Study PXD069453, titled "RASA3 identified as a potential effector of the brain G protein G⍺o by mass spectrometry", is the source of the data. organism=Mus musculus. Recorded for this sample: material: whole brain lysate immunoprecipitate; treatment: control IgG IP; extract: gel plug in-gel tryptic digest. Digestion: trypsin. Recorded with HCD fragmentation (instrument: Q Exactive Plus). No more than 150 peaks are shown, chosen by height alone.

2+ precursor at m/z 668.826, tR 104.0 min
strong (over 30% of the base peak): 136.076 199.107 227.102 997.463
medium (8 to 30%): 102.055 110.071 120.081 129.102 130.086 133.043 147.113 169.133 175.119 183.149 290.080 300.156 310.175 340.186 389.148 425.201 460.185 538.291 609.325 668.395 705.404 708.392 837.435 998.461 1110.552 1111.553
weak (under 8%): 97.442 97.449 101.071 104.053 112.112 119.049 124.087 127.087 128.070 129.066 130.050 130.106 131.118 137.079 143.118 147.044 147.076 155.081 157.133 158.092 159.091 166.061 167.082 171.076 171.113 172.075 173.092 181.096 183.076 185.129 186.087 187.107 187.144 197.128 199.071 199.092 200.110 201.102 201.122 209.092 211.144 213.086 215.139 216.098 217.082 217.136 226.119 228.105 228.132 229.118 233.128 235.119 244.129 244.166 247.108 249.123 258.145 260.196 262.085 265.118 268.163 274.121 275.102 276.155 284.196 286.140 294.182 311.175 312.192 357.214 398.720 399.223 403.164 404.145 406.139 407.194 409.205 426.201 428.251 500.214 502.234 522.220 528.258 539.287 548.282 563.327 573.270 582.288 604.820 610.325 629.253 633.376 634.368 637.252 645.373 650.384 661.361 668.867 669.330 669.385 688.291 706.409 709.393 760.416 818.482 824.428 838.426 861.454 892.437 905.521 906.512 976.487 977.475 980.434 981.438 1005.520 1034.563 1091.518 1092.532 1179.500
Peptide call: (+26.02)-EAIC(+57.02)EVALDYK [good, 90%]
Modifications: an acetaldehyde adduct on the N-terminus and carbamidomethylation on C4; Theoretical neutral mass: 1335.6381 Da; Cleavages seen: 9 of 10; Organism: Mus musculus; Residues the ladder does not order: E1-A2
Annotated peaks:
147.113  y1
310.175  y2
425.201  y3
538.291  y4
609.325  y5
708.392  y6
837.435  y7
997.463  y8
1110.552  y9
227.102  b2
340.186  b3
500.214  b4
629.253  b5
129.102  y1-18
130.086  y1-17
407.194  y3-18
980.434  y8-17
582.288  y10-18(2+)
209.092  b2-18
128.070  a1
199.107  a2
312.192  a3
143.118  VA-28 internal
157.133  AI-28 internal
171.113  VA internal
185.129  AI internal
201.122  EV-28 internal
229.118  EV internal
262.085  C(+57.02)E-28 internal
274.121  IC(+57.02) internal
284.196  VAL internal
290.080  C(+57.02)E internal
300.156  EVA internal
389.148  C(+57.02)EV internal
399.223  VALD internal
403.164  IC(+57.02)E internal
460.185  C(+57.02)EVA internal
502.234  IC(+57.02)EV internal
102.055  immonium E
133.043  immonium C(cam)
136.076  immonium Y
130.106  y1-18 iso1
137.079  immonium Y iso1
200.110  a2 iso1
228.105  b2 iso1
426.201  y3 iso1
610.325  y5 iso1
709.393  y6 iso1
981.438  y8-17 iso1
998.461  y8 iso1
1111.553  y9 iso1